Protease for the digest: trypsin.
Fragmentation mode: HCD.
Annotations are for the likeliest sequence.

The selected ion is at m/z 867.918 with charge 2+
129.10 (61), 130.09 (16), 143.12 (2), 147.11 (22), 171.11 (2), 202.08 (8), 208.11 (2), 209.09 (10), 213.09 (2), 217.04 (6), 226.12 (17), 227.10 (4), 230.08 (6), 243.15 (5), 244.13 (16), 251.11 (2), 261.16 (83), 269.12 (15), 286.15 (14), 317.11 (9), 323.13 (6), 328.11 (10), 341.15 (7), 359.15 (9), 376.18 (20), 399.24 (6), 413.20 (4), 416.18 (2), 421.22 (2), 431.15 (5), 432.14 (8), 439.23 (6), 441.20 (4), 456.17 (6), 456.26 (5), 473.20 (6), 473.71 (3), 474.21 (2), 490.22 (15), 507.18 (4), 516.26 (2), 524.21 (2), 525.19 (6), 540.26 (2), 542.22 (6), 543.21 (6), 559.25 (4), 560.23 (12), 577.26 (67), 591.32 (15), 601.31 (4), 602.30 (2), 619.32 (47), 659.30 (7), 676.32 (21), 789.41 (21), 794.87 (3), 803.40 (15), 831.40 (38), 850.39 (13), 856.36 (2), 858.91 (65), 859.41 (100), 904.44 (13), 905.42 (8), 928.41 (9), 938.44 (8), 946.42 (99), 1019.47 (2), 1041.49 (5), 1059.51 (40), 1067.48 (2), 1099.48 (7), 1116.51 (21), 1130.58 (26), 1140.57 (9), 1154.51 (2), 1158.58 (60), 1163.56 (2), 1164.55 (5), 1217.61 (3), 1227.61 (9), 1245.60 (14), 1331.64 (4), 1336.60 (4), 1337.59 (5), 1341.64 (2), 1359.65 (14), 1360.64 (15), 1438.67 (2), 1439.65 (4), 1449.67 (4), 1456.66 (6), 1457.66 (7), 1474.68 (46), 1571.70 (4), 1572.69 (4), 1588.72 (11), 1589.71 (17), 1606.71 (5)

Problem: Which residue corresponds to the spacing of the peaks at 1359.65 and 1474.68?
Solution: The step is 115.03; aspartate (D) has residue mass 115.03 and matches it.

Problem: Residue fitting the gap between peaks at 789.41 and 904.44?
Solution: Peak-to-peak difference 115.03; matches aspartate (D), residue mass 115.03.

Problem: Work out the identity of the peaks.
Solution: y1-H2O (129.10), y1-NH3 (130.09), int IG-CO (143.12), y1 (147.11), int IG (171.11), int SN (202.08), int PD (213.09), int ND (230.08), y2-H2O (243.15), y2-NH3 (244.13), y2 (261.16), b2-NH3 (269.12), b2 (286.15), int SND (317.11), int PDD (328.11), y3-NH3 (359.15), y3 (376.18), b3 (399.24), int VSND (416.18), int SNDN (431.15), b4-NH3 (439.23), int PDDI (441.20), b4 (456.26), y4-NH3 (473.20), b8++ (473.71), y4 (490.22), int PDDIV (540.26), y5-H2O (559.25), y5-NH3 (560.23), y5 (577.26), a5 (591.32), b5-H2O (601.31), b5 (619.32), y6-NH3 (659.30), y6 (676.32), y7 (789.41), b14++ (794.87), y14++ (803.40), b7 (831.40), precursor-H2O++ (858.91), precursor-NH3++ (859.41), y8 (904.44), b8-H2O (928.41), b8 (946.42), y9 (1019.47), b9-H2O (1041.49), b9 (1059.51), y10-NH3 (1099.48), y10 (1116.51), a10 (1130.58), b10-H2O (1140.57), b10 (1158.58), a11 (1217.61), b11-H2O (1227.61), b11 (1245.60), y12 (1336.60), b12-H2O (1341.64), b12 (1359.65), y13 (1449.67), b13-H2O (1456.66), b13-NH3 (1457.66), b13 (1474.68), b14-NH3 (1571.70), b14 (1588.72)

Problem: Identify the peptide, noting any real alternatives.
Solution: ERIGYPDDIVSNDNK (secure, 99%)